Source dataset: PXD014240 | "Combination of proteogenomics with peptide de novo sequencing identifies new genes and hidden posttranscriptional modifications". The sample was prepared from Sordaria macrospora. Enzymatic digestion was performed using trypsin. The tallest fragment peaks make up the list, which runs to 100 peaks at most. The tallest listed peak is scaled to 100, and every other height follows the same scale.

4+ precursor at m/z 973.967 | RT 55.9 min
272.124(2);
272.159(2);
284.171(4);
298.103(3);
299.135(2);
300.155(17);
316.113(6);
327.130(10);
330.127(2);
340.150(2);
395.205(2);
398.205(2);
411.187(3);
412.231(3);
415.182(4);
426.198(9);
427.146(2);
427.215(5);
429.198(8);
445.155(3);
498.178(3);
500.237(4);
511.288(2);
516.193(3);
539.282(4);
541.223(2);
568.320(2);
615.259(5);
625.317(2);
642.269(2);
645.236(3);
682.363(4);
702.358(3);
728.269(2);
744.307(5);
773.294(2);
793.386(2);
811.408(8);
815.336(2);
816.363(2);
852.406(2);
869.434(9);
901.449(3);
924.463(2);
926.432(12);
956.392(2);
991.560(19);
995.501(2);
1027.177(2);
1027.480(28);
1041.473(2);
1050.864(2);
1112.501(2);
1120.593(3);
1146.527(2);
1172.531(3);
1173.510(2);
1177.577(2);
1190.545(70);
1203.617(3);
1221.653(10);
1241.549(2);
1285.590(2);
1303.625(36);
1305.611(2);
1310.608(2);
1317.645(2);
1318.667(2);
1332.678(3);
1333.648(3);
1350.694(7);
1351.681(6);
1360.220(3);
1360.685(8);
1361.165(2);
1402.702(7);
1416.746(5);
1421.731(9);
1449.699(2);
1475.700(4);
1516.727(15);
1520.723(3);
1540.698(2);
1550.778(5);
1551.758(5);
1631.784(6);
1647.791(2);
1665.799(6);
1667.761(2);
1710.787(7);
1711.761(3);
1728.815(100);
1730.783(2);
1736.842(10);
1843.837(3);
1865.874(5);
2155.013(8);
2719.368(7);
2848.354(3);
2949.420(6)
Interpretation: AEVEADEAETEPLRPTPITDPN(+0.98)NVIYTDENGVQHK
Match probability: 85%
Other contenders: AEVEADEAETEPLRPTPITDPNN(+0.98)VIYTDENGVQHK (prob. 15%)
Too few site-determining ions to place the modification firmly.
Formula: C166H258N44O64
Explained intensity: 69%
Backbone bonds with an ion: 24 of 34
Organism: Sordaria macrospora
Stretches of unproven order: A1-V3, T10-E11, P12-R14, P15-T16, P17-T19, G31-V32, H34-K35
Peak identities (first sequence): 272.159 (a(3)), 284.171 (y(2)), 298.103 (internal-EAD-18), 300.155 (b(3)), 316.113 (internal-EAD), 327.130 (internal-PN(+0.98)N), 330.127 (internal-EAE), 395.205 (y(3)-17), 411.187 (b(4)-18), 412.231 (y(3)), 415.182 (internal-VEAD), 426.198 (internal-PN(+0.98)NV), 429.198 (b(4)), 445.155 (internal-EADE), 500.237 (b(5)), 539.282 (internal-PN(+0.98)NVI), 568.320 (y(5)), 615.259 (b(6)), 625.317 (internal-PTPITD), 682.363 (y(6)), 744.307 (b(7)), 793.386 (y(7)-18), 811.408 (y(7)), 815.336 (b(8)), 926.432 (y(8)), 1027.480 (y(9)), 1172.531 (y(10)-18), 1173.510 (y(10)-17), 1190.545 (y(10)), 1303.625 (y(11)), 1351.681 (y(24)-17^2+), 1402.702 (y(12)), 1475.700 (b(27)-17^2+), 1516.727 (y(13)), 1540.698 (b(14)), 1631.784 (y(14)), 1710.787 (y(15)-18), 1711.761 (y(15)-17), 1728.815 (y(15)), 1843.837 (y(16)), 2155.013 (y(19)), 2719.368 (y(24)), 2848.354 (b(26)-18), 2949.420 (y(26))